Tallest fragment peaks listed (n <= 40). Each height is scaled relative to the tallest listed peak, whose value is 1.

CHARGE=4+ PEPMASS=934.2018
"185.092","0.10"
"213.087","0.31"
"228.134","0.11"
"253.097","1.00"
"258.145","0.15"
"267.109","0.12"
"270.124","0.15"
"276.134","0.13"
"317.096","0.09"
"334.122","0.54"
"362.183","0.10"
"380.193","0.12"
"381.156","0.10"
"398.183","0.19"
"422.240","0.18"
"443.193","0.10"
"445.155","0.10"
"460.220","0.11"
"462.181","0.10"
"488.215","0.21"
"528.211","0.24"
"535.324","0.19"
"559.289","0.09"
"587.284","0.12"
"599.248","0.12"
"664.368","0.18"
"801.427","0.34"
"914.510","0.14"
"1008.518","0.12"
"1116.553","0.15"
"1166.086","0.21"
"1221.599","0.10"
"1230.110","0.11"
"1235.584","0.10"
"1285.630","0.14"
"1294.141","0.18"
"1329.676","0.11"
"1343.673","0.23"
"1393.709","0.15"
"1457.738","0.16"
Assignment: WM[Oxidation]QPDFGAVVQEVTDRTGEELSAEQIHELFQK
Confidence in the match: 0.90
Modified residues: oxidation on M2
Calculated monoisotopic mass: 3732.7730 Da
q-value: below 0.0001
Protein: 2-isopropylmalate synthase (leuA-2, Q8KAP9)
Residues: 403-434
Measured neutral mass: 3732.778 Da
Residues the ladder does not order: W1-M2, P4-V9, E12-L21, S22-Q25, F30-K32
Ion assignments:
GAV internal 228.134
y2-NH3 258.145
b2-CH4SO 270.124
FGA internal 276.134
b2 334.122
IHE-H2O internal 362.183
IHE internal 380.193
b3-CH4SO 398.183
y3 422.240
b3-NH3 445.155
b3 462.181
QPDF internal 488.215
y4 535.324
PDFGAV internal 587.284
y5 664.368
y6 801.427
y7 914.510
y21-NH3^2 1221.599
y21^2 1230.110
y22-NH3^2 1285.630
y22^2 1294.141
y11 1329.676
y23^2 1343.673

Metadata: Organism(s): Chlorobaculum tepidum TLS. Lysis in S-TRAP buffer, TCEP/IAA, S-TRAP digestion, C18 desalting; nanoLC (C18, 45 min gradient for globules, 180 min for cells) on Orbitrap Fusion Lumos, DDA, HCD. Proteolytic enzyme: trypsin. Dissociation method: HCD.